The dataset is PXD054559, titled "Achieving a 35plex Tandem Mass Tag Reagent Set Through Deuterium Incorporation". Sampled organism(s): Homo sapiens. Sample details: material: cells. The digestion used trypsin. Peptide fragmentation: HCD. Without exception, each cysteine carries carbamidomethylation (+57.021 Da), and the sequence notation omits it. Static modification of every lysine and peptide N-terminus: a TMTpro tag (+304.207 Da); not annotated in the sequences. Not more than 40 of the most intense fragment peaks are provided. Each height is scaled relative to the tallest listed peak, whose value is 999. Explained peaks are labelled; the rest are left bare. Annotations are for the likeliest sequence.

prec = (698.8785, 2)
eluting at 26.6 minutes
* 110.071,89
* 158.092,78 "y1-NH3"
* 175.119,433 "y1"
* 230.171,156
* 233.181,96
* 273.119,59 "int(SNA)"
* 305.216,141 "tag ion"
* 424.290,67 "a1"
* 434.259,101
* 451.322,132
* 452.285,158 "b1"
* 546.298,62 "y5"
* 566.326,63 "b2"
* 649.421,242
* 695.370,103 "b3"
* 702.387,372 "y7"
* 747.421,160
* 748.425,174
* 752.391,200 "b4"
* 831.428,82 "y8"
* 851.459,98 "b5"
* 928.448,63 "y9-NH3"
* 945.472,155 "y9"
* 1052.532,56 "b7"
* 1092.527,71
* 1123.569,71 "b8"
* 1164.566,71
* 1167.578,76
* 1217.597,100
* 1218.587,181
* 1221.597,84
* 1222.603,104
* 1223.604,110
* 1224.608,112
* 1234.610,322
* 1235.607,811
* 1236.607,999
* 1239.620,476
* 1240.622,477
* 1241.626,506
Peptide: FNEGVSNAVR [confident, 99%]
Theoretical neutral mass: 1395.7431 Da
Share of listed intensity explained: 29%
Cleavages seen: 8 of 9
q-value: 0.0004
Taxon: Homo sapiens
Precursor neutral mass: 1395.742 Da
Residues the ladder does not order: S6-N7